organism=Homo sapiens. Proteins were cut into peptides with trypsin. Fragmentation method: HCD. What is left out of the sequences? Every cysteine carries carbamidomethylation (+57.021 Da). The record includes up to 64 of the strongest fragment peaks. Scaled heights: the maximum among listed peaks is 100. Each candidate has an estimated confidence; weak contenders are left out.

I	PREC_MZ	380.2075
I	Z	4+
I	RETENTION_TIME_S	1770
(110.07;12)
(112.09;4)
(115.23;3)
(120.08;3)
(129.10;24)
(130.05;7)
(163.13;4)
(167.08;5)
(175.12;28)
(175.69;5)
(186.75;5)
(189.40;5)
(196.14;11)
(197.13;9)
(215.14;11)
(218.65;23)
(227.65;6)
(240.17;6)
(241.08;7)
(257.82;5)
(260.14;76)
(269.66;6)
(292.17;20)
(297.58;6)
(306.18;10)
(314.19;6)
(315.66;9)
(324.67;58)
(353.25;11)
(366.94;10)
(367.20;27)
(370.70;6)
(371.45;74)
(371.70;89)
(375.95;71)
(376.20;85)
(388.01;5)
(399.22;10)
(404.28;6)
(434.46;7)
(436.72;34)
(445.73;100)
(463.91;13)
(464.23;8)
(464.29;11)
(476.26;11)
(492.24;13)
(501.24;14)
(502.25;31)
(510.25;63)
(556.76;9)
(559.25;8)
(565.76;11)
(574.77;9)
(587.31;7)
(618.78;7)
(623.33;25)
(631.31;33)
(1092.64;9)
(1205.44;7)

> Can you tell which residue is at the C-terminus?
R, that is, arginine.

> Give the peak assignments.
175.12 [y1], 260.14 [y4(2+)], 324.67 [y5(2+)], 445.73 [y7(2+)], 510.25 [y8(2+)], 574.77 [y9(2+)], 631.31 [y10(2+)], 463.91 [y11(3+)], 129.10 [b2(2+)], 314.19 [y2-NH3], 502.25 [y4-NH3], 315.66 [y5-H2O(2+)], 436.72 [y7-H2O(2+)], 501.24 [y8-H2O(2+)], 565.76 [y9-H2O(2+)], 240.17 [b2-NH3], 353.25 [b3-NH3], 306.18 [b5-NH3(2+)], 370.70 [b6-NH3(2+)], 375.95 [prec-NH3(4+)], 112.09 [immonium R-NH3], 376.20 [prec-NH3(4+) isotope]

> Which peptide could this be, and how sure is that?
KKLEEELEGMRR
Estimated probability: 99%

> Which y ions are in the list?
y1, y4, y5, y7, y8, y9, y10 and y11.

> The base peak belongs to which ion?
m/z 445.73: y7(2+), the last 7 residues (ELEGMRR), charge 2+.